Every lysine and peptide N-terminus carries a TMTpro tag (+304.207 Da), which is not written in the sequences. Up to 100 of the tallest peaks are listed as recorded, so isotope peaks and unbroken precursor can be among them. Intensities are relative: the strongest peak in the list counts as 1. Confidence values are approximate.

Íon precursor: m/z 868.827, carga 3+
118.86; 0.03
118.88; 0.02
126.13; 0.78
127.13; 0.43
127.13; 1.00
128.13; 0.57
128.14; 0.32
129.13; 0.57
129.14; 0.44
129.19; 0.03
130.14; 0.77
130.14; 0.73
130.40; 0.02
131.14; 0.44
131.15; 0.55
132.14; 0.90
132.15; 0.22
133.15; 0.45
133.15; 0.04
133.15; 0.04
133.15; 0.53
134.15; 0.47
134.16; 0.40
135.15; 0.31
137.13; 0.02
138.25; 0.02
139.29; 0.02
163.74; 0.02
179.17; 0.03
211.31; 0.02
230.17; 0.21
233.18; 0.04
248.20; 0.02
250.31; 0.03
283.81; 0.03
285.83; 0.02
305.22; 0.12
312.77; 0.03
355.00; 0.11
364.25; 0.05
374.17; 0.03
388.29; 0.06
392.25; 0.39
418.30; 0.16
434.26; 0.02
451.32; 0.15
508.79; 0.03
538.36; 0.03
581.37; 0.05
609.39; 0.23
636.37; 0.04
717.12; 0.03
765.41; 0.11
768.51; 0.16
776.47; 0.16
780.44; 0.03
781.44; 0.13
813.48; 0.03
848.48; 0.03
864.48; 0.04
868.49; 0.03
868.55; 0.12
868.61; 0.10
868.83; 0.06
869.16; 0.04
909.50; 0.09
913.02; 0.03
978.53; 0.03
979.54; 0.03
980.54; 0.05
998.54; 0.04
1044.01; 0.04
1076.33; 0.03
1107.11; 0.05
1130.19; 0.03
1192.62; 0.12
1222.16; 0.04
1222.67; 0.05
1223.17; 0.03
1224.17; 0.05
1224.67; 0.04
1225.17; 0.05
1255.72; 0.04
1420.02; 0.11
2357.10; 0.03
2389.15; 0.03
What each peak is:
ion	m/z
reporter ion	126.13
reporter ion	127.13
reporter ion	127.13
reporter ion	128.13
reporter ion	128.14
reporter ion	129.13
reporter ion	129.14
reporter ion	130.14
reporter ion	130.14
reporter ion	131.14
reporter ion	131.15
reporter ion	132.14
reporter ion	132.15
reporter ion	133.15
reporter ion	133.15
reporter ion	133.15
reporter ion	133.15
reporter ion	134.15
reporter ion	134.16
reporter ion	135.15
cleaved tag	305.22
a1	364.25
internal PFE	374.17
b1	392.25
y1	451.32
y2	538.36
y3	609.39
b3	636.37
b4	765.41
y5	781.44
b10++	848.48
b5	864.48
parent+++	868.83
parent+++ M+1	869.16
y6	909.50
b6	978.53
b6 M+1	979.54
y7	980.54
b13++	998.54
y15++	1107.11
b8	1192.62
Match: SPFEVNVDKAQGDASK
Certainty: near certain, 99%
Molecular formula: C96[13C]21H189N23[15N]6O36
Matched intensity: 84%
Bond coverage: 12 of 15
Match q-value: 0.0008
Species: Mus musculus
Precursor neutral mass: 2603.459 Da

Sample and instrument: Species of origin: Mus musculus. The study examines how protein solubility (the insoluble proteome) changes in mouse white adipose tissue with aging. Soluble and insoluble tissue fractions were labeled with 18-plex TMT, pooled into one mix, and analyzed as a series of basic pH reverse phase fractions. Sample conditions: run type: fraction series; material: white adipose tissue; fraction: basic pH reverse phase fraction 34. The protein sample was treated with trypsin for digestion. The peptide ions were fragmented by HCD; the mass spectrometer was Q Exactive HF.